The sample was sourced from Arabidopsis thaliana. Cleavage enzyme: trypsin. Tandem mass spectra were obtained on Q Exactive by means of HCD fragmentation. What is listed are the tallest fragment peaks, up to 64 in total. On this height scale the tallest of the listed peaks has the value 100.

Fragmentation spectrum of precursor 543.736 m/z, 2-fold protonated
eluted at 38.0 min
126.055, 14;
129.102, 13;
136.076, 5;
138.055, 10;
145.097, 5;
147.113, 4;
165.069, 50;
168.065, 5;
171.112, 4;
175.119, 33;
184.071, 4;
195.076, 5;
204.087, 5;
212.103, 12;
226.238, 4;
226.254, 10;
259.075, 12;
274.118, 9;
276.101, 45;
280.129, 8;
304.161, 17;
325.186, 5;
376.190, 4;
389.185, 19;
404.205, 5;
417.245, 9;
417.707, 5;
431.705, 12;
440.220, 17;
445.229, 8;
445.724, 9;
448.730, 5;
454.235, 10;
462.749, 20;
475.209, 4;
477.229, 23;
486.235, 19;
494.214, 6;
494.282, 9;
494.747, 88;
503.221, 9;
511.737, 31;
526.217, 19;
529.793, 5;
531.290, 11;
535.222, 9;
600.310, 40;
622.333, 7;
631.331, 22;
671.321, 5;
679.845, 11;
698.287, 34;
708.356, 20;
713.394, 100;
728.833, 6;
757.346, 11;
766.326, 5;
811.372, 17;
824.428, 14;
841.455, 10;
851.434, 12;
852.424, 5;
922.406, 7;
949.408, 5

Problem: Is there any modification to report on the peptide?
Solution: Yes. To be listed: oxidation on M1 and phosphorylation on S4.

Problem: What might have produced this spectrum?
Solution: M(ox)QLS(ph)NLER
How sure: 0.99

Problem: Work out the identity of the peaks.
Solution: 175.119: y1; 212.103: b2-64; 259.075: b2-17; 276.101: b2; 304.161: y2; 325.186: b3-64; 389.185: b3; 417.245: y3; 494.747: precursor-98^2+; 511.737: precursor-64^2+; 531.290: y4; 535.222: precursor-17^2+; 600.310: y5-98; 698.287: y5; 713.394: y6-98; 811.372: y6; 841.455: y7-98; 922.406: y7-17